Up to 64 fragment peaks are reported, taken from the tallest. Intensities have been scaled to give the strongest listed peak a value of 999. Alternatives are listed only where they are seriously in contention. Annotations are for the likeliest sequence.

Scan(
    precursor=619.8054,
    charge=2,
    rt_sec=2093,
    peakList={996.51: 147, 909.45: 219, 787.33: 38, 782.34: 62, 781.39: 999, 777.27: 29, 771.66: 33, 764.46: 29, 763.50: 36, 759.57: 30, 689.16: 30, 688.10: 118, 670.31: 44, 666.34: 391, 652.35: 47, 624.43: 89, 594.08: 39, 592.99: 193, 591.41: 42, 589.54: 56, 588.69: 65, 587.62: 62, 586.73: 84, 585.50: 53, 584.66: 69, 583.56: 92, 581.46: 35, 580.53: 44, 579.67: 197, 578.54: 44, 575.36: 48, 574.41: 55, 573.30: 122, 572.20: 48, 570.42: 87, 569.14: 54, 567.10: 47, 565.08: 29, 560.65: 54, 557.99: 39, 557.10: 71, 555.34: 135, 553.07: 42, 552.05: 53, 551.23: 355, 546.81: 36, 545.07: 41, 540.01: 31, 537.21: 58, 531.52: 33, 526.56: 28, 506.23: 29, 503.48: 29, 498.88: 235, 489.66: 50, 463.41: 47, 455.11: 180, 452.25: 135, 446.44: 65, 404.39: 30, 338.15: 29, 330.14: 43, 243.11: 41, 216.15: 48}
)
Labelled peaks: 338.15 = y2, 452.25 = y3, 551.23 = y4, 666.34 = y5, 781.39 = y6, 909.45 = y7, 455.11 = y7(2+), 996.51 = y8, 498.88 = y8(2+), 243.11 = b2, 330.14 = b3, 573.30 = b5, 787.33 = b7, 670.31 = b6-18, 555.34 = y9(2+) or b5-18, 552.05 = y4 iso1, 574.41 = b5 iso1, 782.34 = y6 iso1
Candidate: [+27.9949]-TLSKDDVNYR (moderate, 80%) or T[+27.9949]LSKDDVNYR (very weak, 10%)
The site of the modification is ambiguous.
Measured neutral mass: 1237.596 Da

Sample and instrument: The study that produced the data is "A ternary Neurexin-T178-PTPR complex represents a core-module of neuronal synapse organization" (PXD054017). Species listed for the study: Mus musculus and Rattus norvegicus. Sample details: material: brain membrane fraction; treatment: affinity purification with anti-NXPH1; method: Orbitrap Elite, CID top10. Cleaved with trypsin. The spectra were recorded with CID fragmentation. Fragment m/z values are accurate only to about 0.5.